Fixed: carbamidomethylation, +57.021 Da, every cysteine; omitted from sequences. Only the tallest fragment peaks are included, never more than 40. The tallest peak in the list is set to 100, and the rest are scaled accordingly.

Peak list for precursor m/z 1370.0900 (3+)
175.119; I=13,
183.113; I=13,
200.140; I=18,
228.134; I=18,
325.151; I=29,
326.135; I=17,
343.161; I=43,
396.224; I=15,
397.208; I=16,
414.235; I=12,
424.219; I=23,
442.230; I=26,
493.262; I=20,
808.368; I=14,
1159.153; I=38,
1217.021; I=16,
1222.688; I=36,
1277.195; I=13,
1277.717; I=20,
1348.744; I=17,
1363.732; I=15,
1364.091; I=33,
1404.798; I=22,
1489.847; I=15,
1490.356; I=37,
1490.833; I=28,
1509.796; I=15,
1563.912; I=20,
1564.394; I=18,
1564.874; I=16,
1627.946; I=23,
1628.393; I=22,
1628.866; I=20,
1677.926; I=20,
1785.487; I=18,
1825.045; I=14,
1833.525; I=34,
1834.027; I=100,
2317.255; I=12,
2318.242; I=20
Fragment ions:
493.262 → y5
808.368 → y8
1509.796 → y15
2317.255 → y22
1159.153 → y22++
1277.195 → y24++
1404.798 → y27++
1489.847 → y29++
1677.926 → y33++
1833.525 → y36++
228.134 → b2
343.161 → b3
442.230 → b4
325.151 → b3-H2O
326.135 → b3-NH3
424.219 → b4-H2O
200.140 → a2
414.235 → a4
1364.091 → precursor-NH3+++
1490.356 → y29++ 13C
1834.027 → y36++ 13C
2318.242 → y22 13C
Putative peptide: QVDVPTLTGAFGILAAHVPTLQVLRPGLVVVHAEDGTTSK with an M+1 precursor (90%)
Chemical formula: C185H304N50O55 | Theoretical neutral mass: 4106.2528 Da | Observed mass: 4107.248 Da (M+1 peak)

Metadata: Taxon: Homo sapiens. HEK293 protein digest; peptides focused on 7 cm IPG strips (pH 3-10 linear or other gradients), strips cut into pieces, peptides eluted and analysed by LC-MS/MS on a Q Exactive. The sample: run type: fraction series; strain: HEK293; material: cells; dose: 250 µg peptide; fraction: 06. Enzyme: trypsin. Fragmented using HCD.